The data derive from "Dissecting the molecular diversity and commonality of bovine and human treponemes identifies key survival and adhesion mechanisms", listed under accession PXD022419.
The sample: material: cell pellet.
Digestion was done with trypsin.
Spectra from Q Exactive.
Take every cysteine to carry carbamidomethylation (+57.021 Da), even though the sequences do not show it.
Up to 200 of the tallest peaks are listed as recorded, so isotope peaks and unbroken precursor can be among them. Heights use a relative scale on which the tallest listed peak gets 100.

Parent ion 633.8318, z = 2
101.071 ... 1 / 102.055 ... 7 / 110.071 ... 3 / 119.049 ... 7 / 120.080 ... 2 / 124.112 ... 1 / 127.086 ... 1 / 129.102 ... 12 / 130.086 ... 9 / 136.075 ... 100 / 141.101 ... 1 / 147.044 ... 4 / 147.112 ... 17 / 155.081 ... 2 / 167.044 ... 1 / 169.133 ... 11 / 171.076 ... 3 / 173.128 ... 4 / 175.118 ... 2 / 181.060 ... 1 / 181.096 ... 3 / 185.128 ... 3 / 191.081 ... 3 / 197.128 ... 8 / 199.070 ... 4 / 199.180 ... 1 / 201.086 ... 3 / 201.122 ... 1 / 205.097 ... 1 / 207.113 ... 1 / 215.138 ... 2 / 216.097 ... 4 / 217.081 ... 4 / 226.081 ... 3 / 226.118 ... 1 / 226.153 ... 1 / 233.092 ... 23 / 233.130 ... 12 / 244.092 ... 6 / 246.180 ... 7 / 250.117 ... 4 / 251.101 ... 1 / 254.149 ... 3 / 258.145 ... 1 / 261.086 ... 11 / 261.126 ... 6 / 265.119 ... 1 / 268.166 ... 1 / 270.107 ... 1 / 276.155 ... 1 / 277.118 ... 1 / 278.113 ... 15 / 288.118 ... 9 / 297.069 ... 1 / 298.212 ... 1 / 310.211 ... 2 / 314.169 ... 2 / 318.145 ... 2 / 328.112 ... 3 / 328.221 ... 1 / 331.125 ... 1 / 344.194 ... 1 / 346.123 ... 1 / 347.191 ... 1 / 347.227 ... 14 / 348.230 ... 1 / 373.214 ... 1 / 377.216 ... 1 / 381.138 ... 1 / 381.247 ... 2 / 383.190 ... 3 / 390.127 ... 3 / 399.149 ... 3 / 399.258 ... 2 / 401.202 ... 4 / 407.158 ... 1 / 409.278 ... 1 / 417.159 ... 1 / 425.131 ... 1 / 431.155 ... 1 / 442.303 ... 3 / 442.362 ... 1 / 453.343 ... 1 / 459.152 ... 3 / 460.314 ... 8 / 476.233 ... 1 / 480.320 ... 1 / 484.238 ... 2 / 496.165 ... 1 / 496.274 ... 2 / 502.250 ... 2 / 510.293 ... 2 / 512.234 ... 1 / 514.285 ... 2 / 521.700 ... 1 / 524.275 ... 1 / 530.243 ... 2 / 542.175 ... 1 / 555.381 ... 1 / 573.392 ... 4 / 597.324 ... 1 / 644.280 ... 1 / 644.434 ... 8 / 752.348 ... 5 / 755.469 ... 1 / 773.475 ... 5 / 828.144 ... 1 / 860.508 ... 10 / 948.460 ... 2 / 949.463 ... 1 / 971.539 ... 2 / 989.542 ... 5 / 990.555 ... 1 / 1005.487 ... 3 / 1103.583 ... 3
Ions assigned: 147.112 = y1; 246.180 = y2; 347.227 = y3; 460.314 = y4; 573.392 = y5; 644.434 = y6; 773.475 = y7; 860.508 = y8; 989.542 = y9; 1103.583 = y10; 278.113 = b2; 407.158 = b3; 129.102 = y1-H2O; 130.086 = y1-NH3; 442.303 = y4-H2O; 555.381 = y5-H2O; 755.469 = y7-H2O; 971.539 = y9-H2O; 261.086 = b2-NH3; 390.127 = b3-NH3; 250.117 = a2; 173.128 = TV-CO internal; 185.128 = AL internal; 197.128 = LT-H2O internal; 199.070 = ES-H2O internal; 201.086 = EA internal; 201.122 = TV internal; 215.138 = LT internal; 216.097 = NE-CO internal; 217.081 = ES internal; 226.081 = NE-H2O internal; 244.092 = NE internal; 270.107 = SEA-H2O internal; 288.118 = SEA internal; 298.212 = ALL internal; 310.211 = LLT-H2O internal; 314.169 = EAL internal; 328.112 = ESE-H2O internal; 328.221 = LLT internal; 331.125 = NES internal; 346.123 = ESE internal; 399.258 = ALLT internal; 401.202 = SEAL internal; 417.159 = ESEA internal; 102.055 = E immonium; 136.075 = Y immonium; 348.230 = y3 M+1
Call: YNESEALLTVK (prob. 99%)
Explained intensity: 67%; Bond coverage: 10 of 10; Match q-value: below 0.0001; Measured neutral mass: 1265.649 Da; Residues the ladder does not order: none
Further peaks fit a co-eluting peptide: M[+15.9949]LGPVFEEAEK (2+, m/z 633.31): 261.126 = b2; 276.155 = y2; 318.145 = b3; 347.191 = y3; 476.233 = y4; 752.348 = y6; 948.460 = y8; 1005.487 = y9